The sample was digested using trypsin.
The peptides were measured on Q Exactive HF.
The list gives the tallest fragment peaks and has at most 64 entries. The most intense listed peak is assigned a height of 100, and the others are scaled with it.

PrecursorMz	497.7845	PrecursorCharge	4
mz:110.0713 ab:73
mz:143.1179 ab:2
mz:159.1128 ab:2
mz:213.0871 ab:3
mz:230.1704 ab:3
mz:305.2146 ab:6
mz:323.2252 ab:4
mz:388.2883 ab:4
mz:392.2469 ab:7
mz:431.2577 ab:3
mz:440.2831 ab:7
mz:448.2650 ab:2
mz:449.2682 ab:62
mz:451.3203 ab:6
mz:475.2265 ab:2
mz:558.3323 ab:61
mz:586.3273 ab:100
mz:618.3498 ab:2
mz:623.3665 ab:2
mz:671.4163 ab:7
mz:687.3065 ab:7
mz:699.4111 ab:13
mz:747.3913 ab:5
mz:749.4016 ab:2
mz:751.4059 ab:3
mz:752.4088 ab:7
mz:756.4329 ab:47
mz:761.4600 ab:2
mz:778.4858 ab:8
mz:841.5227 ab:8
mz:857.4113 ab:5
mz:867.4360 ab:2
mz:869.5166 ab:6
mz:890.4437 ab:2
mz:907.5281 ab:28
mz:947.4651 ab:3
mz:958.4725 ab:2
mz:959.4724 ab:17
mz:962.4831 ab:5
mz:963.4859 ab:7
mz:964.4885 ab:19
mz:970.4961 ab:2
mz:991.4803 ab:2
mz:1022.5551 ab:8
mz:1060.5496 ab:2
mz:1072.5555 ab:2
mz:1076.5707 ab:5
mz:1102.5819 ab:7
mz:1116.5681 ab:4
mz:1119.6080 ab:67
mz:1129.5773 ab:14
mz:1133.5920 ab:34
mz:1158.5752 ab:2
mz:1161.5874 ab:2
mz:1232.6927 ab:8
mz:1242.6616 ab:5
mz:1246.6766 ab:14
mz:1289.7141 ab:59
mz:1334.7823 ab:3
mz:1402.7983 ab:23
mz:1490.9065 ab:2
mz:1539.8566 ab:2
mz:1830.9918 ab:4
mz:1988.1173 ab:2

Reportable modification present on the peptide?
Reportable modification: yes; a TMTpro tag on the N-terminus and a TMTpro tag on K13.

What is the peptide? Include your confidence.
[+304.2071]-SGHLGLPDEGNRK[+304.2071] [almost certain, 99%]

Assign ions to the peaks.
b3 = 586.3273; H immonium = 110.0713; y7 = 1119.6080; b2 = 449.2682; a3 = 558.3323; y9 = 1289.7141; b5 = 756.4329; y5 = 907.5281; y10 = 1402.7983; b4 = 699.4111; y6 = 1022.5551; y8 = 1232.6927; a6 = 841.5227; y4 = 778.4858; y7-17 = 1102.5819; a4 = 671.4163; b1 = 392.2469; intact tag = 305.2146; y1 = 451.3203; b6 = 869.5166; b2-18 = 431.2577; internal-PD = 213.0871; y4-17 = 761.4600; y11 = 1539.8566; p = 1988.1173

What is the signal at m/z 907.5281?
Ion: y5. m/z: 907.5281. Corresponds to the last 5 residues (EGNRK), charge 1+.

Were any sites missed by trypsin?
Yes: after R12 (1 in all).